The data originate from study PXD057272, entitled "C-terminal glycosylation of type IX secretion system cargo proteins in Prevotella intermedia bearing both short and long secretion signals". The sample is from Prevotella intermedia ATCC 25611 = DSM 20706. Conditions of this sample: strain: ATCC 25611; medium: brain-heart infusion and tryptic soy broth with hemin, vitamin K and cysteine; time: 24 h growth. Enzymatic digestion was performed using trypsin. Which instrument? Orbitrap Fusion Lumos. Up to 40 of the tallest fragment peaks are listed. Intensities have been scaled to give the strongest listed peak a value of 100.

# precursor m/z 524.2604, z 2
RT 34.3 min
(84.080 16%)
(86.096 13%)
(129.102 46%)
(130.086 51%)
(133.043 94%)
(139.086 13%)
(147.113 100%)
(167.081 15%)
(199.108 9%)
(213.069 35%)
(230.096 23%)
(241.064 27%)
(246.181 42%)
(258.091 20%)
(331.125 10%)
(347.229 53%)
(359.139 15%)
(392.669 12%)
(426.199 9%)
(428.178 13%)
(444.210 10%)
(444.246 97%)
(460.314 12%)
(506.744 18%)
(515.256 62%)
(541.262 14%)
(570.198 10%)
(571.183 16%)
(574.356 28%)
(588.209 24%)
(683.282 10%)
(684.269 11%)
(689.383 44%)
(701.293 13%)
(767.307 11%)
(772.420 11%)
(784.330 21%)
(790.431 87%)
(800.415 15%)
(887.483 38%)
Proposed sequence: C[+57.0215]PTDNITVK
Confidence: high, 99%
Mods: carbamidomethylation on C1; Precursor mass error: -0.4 ppm; Bond coverage: 8 of 8; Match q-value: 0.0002; Measured neutral mass: 1046.506 Da; Termini: one end was not made by the enzyme; Residues whose order the peaks leave open: none
What each peak is: 84.080 imm(K-NH3), 86.096 imm(L/I), 129.102 y1-H2O, 130.086 y1-NH3, 133.043 a1, 147.113 y1, 199.108 internal PT, 230.096 a2, 246.181 y2, 258.091 b2, 331.125 internal TDN, 347.229 y3, 359.139 b3, 428.178 internal PTDN, 444.210 internal TDNI, 444.246 y8++, 460.314 y4, 515.256 p-H2O++, 541.262 internal PTDNI, 570.198 b5-H2O, 571.183 b5-NH3, 574.356 y5, 588.209 b5, 683.282 b6-H2O, 684.269 b6-NH3, 689.383 y6, 701.293 b6, 772.420 y7-H2O, 784.330 b7-H2O, 790.431 y7, 887.483 y8